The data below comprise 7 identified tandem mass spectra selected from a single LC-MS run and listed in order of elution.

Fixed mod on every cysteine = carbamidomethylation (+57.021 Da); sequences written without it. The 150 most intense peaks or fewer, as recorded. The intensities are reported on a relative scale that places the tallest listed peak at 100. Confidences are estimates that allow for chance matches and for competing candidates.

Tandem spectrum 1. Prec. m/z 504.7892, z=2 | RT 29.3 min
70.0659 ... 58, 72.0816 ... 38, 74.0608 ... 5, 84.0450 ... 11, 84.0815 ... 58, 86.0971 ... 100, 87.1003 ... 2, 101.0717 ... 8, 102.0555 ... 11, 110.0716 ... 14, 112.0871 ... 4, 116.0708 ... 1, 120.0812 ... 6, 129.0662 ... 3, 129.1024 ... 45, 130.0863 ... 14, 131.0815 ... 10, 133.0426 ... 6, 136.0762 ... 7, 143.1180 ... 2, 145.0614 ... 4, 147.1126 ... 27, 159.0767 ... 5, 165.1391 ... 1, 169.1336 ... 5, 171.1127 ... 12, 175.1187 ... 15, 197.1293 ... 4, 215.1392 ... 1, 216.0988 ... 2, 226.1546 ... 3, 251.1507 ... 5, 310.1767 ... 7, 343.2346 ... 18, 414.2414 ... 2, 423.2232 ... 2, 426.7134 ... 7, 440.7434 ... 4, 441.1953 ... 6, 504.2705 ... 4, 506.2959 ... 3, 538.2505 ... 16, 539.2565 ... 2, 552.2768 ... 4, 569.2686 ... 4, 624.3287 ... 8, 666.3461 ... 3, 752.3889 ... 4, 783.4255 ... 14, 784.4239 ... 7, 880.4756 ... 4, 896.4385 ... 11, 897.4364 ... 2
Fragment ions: y1 at 147.1126, y3 at 343.2346, y7 at 783.4255, y8 at 880.4756, y8^2+ at 440.7434, b2 at 226.1546, b6 at 666.3461, y1-18 at 129.1024, y1-17 at 130.0863, b8-17^2+ at 423.2232, int PV-28 at 169.1336, int PV at 197.1293, int PLDD at 441.1953, int PPLDD at 538.2505, immonium P at 70.0659, immonium V at 72.0816, immonium K-17 at 84.0815, immonium L/I at 86.0971, immonium L/I isotope at 87.1003, int PPLDD isotope at 539.2565, y7 isotope at 784.4239
Plausible peptides:
1) KPPLDDPVK: 0.98
Calculated monoisotopic mass: 1007.5651 Da
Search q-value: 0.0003

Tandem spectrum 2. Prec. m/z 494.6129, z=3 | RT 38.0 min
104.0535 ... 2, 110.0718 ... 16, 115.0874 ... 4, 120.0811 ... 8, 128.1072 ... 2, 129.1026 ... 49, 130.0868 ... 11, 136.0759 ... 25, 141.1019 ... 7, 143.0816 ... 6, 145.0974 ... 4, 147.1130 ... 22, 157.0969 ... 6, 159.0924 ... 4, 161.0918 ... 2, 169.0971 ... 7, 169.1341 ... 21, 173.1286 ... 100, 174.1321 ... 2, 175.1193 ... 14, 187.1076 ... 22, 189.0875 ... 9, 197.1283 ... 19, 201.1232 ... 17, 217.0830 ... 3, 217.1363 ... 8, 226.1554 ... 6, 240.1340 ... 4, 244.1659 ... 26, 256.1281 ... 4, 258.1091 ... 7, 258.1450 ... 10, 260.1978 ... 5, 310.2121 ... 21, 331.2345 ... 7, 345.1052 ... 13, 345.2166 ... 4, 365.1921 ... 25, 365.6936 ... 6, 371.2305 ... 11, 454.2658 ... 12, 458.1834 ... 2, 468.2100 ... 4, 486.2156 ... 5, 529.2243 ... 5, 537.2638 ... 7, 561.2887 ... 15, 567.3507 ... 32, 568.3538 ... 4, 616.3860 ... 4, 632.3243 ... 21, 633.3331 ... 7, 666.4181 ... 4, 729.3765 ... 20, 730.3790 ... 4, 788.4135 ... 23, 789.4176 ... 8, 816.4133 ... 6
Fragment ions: y1 at 147.1130, y2 at 244.1659, y3 at 345.2166, y5 at 561.2887, y6 at 632.3243, y7 at 729.3765, y7^2+ at 365.1921, y8 at 816.4133, b2 at 258.1450, b4 at 454.2658, b5 at 567.3507, b6 at 666.4181, y1-18 at 129.1026, y1-17 at 130.0868, y2-18 at 226.1554, b2-18 at 240.1340, b3-18^2+ at 169.0971, int SPA at 256.1281, int PVL at 310.2121, y7^2+ isotope at 365.6936, b5 isotope at 568.3538, y6 isotope at 633.3331, y7 isotope at 730.3790
Plausible peptides:
1) KEPVLVSPASETPK: 0.99
Calculated monoisotopic mass: 1480.8137 Da
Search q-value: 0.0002

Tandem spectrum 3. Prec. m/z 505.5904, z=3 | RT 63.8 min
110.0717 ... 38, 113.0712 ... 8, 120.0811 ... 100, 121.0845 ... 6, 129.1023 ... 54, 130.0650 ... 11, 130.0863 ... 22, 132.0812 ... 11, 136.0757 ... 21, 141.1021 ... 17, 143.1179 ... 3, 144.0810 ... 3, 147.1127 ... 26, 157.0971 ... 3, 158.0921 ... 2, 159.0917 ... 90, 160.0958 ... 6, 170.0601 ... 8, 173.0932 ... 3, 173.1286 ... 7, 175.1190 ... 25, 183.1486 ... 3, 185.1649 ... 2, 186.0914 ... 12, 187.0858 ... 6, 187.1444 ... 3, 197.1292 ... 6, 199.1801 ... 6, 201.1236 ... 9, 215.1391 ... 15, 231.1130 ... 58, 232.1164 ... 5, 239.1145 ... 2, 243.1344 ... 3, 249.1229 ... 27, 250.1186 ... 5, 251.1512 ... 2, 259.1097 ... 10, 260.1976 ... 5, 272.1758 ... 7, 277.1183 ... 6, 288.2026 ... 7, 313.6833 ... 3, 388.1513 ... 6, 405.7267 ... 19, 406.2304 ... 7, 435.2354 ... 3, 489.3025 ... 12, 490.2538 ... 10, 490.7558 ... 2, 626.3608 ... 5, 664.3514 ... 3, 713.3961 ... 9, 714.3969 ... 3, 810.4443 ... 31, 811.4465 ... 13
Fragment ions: y1 at 147.1127, y2 at 260.1976, y4 at 489.3025, y5 at 626.3608, y5^2+ at 313.6833, y6 at 713.3961, y7 at 810.4443, y7^2+ at 405.7267, b2 at 277.1183, y1-18 at 129.1023, y1-17 at 130.0863, y8-17^2+ at 490.2538, b2-18 at 259.1097, b3-18 at 388.1513, a2 at 249.1229, int EL-28 at 215.1391, int HT at 239.1145, int EL at 243.1344, immonium H at 110.0717, immonium F at 120.0811, immonium W at 159.0917, immonium F isotope at 121.0845, immonium W isotope at 160.0958, y7^2+ isotope at 406.2304, y8-17^2+ isotope at 490.7558, y6 isotope at 714.3969, y7 isotope at 811.4465
Plausible peptides:
1) EFELWPSHTQLK: 0.99
Calculated monoisotopic mass: 1513.7565 Da
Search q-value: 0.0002

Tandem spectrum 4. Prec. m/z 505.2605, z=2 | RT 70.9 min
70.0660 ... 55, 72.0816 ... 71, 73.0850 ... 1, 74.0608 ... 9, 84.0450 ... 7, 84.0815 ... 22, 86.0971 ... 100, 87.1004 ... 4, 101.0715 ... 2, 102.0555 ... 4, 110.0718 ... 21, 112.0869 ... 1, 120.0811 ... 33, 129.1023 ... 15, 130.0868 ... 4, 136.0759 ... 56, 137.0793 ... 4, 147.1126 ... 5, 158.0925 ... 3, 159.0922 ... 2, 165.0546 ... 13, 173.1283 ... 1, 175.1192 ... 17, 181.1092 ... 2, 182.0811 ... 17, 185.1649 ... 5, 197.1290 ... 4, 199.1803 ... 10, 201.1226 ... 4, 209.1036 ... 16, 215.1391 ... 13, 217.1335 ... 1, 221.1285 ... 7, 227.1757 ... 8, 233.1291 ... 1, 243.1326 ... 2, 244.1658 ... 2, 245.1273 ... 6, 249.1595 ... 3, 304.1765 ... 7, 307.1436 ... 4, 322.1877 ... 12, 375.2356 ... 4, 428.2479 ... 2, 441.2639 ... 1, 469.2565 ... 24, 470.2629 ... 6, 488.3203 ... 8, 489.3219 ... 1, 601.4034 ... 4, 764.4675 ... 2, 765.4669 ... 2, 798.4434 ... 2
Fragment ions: y1 at 182.0811, b2 at 209.1036, b3 at 322.1877, b4 at 469.2565, b3-18 at 304.1765, a2 at 181.1092, a4 at 441.2639, int FP-28 at 217.1335, int FP at 245.1273, immonium P at 70.0660, immonium V at 72.0816, immonium L/I at 86.0971, immonium H at 110.0718, immonium F at 120.0811, immonium Y at 136.0759, immonium V isotope at 73.0850, immonium L/I isotope at 87.1004, immonium Y isotope at 137.0793, b4 isotope at 470.2629
Plausible peptides:
1) HAIFPYVY: 0.85
Calculated monoisotopic mass: 1008.5069 Da
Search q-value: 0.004

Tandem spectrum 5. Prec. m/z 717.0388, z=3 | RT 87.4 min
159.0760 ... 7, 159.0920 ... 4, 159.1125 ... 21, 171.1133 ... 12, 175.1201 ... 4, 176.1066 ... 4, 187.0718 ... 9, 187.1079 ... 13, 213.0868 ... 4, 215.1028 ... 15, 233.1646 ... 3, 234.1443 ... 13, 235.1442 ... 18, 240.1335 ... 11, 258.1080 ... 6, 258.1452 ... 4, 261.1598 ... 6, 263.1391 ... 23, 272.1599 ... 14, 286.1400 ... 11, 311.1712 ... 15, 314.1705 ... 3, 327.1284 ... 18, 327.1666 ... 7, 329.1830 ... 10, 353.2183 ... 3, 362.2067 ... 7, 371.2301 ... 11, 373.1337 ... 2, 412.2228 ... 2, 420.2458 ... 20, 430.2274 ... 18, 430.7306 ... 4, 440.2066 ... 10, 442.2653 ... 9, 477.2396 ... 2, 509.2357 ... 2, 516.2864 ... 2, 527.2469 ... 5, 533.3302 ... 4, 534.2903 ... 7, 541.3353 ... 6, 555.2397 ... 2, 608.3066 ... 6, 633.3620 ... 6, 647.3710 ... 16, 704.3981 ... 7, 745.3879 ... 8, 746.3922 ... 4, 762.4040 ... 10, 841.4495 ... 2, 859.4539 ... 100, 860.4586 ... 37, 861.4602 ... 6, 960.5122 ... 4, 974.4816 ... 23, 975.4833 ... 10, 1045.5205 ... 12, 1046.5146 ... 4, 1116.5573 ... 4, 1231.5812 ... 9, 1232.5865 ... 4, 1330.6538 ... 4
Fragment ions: y2 at 234.1443, y4 at 420.2458, y5 at 533.3302, y6 at 647.3710, y7 at 762.4040, y8 at 859.4539, y8^2+ at 430.2274, y9 at 974.4816, y10 at 1045.5205, y11 at 1116.5573, y12 at 1231.5812, y13 at 1330.6538, b2 at 187.1079, y8-18 at 841.4495, b4-18 at 327.1666, a2 at 159.1125, int SA at 159.0760, int DA at 187.0718, int DP at 213.0868, int VD at 215.1028, int VY-28 at 235.1442, int VSA-18 at 240.1335, int DAA at 258.1080, int VSA at 258.1452, int VY at 263.1391, int SAI at 272.1599, int VDA at 286.1400, int VVD at 314.1705, int PDN at 327.1284, int VYV at 362.2067, int VSAI at 371.2301, int DAAD at 373.1337, int PDNLS at 527.2469, y8^2+ isotope at 430.7306, y8 isotope at 860.4586, y8 2nd isotope at 861.4602, y9 isotope at 975.4833, y10 isotope at 1046.5146, y12 isotope at 1232.5865
Plausible peptides:
1) SVSAIVYVVDAADPDNLSVSK: 0.98
Calculated monoisotopic mass: 2148.0950 Da
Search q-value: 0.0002

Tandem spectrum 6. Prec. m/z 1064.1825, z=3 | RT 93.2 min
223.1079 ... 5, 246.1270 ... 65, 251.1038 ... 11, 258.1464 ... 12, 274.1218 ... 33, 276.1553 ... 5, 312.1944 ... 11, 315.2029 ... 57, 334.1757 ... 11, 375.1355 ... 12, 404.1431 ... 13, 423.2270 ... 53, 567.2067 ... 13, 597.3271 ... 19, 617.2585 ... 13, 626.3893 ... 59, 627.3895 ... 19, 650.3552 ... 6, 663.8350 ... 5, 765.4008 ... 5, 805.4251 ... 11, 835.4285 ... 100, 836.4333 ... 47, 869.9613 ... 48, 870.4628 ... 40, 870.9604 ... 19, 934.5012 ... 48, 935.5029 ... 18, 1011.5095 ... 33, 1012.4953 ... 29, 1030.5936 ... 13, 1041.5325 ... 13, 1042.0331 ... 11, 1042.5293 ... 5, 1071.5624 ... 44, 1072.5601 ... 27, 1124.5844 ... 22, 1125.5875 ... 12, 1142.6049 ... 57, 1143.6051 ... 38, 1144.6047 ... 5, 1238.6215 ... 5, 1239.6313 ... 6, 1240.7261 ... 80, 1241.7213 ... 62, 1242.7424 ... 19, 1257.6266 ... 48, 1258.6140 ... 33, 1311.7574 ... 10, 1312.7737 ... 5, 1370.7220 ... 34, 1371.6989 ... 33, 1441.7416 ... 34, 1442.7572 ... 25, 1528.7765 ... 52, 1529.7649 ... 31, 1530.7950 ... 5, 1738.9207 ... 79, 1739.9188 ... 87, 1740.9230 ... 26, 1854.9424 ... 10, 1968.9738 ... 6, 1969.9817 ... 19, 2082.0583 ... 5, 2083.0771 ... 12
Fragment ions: y2 at 276.1553, y3 at 423.2270, y5 at 650.3552, y7 at 835.4285, y8 at 934.5012, y9 at 1071.5624, y10 at 1142.6049, y11 at 1257.6266, y12 at 1370.7220, y13 at 1441.7416, y14 at 1528.7765, y16 at 1738.9207, y16^2+ at 869.9613, y18 at 1968.9738, y19 at 2082.0583, y19^2+ at 1041.5325, b3 at 334.1757, y2-18 at 258.1464, y10-18 at 1124.5844, y11-18 at 1239.6313, int YS-28 at 223.1079, int CI-28 at 246.1270, int YS at 251.1038, int CI at 274.1218, int DVC at 375.1355, int SNSD at 404.1431, int PLSALD at 597.3271, y7 isotope at 836.4333, y16^2+ isotope at 870.4628, y16^2+ 2nd isotope at 870.9604, y8 isotope at 935.5029, y19^2+ isotope at 1042.0331, y19^2+ 2nd isotope at 1042.5293, y9 isotope at 1072.5601, y10-18 isotope at 1125.5875, y10 isotope at 1143.6051, y10 2nd isotope at 1144.6047, y13 isotope at 1442.7572, y16 isotope at 1739.9188, y16 2nd isotope at 1740.9230, y19 isotope at 2083.0771
Plausible peptides:
1) AVYSNSDVCILDDPLSALDAHVGQQVFEK: 0.99
Calculated monoisotopic mass: 3189.5288 Da
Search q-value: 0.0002
Likely co-fragmented peptide: IIGFHGSAGGNLNSLGAYFAPLTTTTPLTPAK, 3+, precursor 1063.23. Ions: y3 at 315.2029, y6 at 626.3893, b11 at 1011.5095, y12 at 1240.7261, y13 at 1311.7574

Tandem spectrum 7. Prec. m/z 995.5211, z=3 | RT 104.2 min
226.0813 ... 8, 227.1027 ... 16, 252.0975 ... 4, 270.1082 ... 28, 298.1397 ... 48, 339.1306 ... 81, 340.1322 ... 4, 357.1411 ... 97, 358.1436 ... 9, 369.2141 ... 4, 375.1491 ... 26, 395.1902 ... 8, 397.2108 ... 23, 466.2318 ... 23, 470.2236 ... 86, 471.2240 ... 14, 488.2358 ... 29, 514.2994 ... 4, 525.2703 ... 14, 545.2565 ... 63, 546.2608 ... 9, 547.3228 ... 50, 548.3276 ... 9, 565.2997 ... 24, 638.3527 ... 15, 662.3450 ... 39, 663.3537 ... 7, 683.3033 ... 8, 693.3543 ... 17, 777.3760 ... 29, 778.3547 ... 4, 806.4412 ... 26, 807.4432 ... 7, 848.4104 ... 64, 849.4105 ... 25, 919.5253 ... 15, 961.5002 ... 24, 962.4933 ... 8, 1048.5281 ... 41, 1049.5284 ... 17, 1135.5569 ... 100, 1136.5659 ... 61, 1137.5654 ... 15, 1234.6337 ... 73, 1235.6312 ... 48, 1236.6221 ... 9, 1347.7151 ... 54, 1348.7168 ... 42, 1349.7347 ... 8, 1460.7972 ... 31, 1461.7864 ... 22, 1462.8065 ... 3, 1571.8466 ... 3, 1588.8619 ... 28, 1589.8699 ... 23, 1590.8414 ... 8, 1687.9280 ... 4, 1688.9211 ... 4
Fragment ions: y5 at 547.3228, y6 at 662.3450, y7 at 777.3760, y8 at 848.4104, y9 at 961.5002, y10 at 1048.5281, y11 at 1135.5569, y12 at 1234.6337, y13 at 1347.7151, y14 at 1460.7972, y15 at 1588.8619, y16 at 1687.9280, b4 at 375.1491, b5 at 488.2358, b6 at 545.2565, y15-17 at 1571.8466, b3-18 at 270.1082, b4-18 at 357.1411, b5-18 at 470.2236, int PE at 227.1027, int APE at 298.1397, int SIPA at 369.2141, int PAPE at 395.1902, int PEAV at 397.2108, int PAPEA at 466.2318, int PEAVQ at 525.2703, int PAPEAV at 565.2997, int PEAVQL at 638.3527, b4-18 isotope at 358.1436, b5-18 isotope at 471.2240, b6 isotope at 546.2608, y5 isotope at 548.3276, y6 isotope at 663.3537, y8 isotope at 849.4105, y10 isotope at 1049.5284, y11 isotope at 1136.5659, y11 2nd isotope at 1137.5654, y12 isotope at 1235.6312, y13 isotope at 1348.7168, y15 isotope at 1589.8699, y16 isotope at 1688.9211
Plausible peptides:
1) [+42.0106]-ASSSLGSSIPAPEAVQLLVSSLADDSSVVR: 0.99
Calculated monoisotopic mass: 2983.5350 Da
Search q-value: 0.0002

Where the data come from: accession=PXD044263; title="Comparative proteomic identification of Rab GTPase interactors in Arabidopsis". Organism(s): Arabidopsis thaliana. enzyme=trypsin. Acquired on Q Exactive.